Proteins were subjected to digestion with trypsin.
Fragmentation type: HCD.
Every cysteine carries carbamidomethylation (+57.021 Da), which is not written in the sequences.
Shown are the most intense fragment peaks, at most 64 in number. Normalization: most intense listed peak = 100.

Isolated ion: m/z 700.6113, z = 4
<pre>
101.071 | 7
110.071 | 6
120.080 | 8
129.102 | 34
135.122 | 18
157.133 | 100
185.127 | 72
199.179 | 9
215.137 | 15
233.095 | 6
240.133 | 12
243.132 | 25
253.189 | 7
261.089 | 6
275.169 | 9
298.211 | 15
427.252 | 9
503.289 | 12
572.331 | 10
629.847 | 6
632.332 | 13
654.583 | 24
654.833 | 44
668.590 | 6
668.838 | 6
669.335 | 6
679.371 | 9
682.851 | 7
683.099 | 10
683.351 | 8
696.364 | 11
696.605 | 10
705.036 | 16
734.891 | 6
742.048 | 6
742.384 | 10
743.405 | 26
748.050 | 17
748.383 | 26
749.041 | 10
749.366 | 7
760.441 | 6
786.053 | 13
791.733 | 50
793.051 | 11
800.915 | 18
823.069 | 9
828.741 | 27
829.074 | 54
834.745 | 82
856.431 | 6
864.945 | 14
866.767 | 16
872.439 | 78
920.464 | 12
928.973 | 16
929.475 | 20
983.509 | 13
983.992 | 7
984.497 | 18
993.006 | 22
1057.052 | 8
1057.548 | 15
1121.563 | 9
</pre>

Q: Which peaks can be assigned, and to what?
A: Q immonium (101.071), y1-H2O (129.102), a2 (157.133), b2 (185.127), internal IE-CO (215.137), internal EM-CO (233.095), internal IE (243.132), internal EM (261.089), b3 (298.211), b4 (427.252), y4 (503.289), y9^2 (572.331), y10^2 (629.847), y5 (632.332), y21^4 (654.583), y21^4+i (654.833), y11^2 (679.371), y22^4 (682.851), y22^4+i (683.099), y22^4+2i (683.351), y17^3 (705.036), y12-NH3^2 (734.891), y12^2 (743.405), y18^3 (748.050), y18^3+i (748.383), y19^3 (791.733), y13^2 (800.915), y20^3 (834.745), y14-NH3^2 (856.431), y14^2 (864.945), y21^3 (872.439), y15-NH3^2 (920.464), y15^2 (928.973), y15^2+i (929.475), y16-H2O^2 (983.992), y16-NH3^2 (984.497), y16^2 (993.006), y17^2 (1057.052), y17^2+i (1057.548), y18^2 (1121.563)

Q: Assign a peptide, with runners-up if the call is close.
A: ALIEMEKQQQDQVDRNIKEAREK
Certainty: 0.99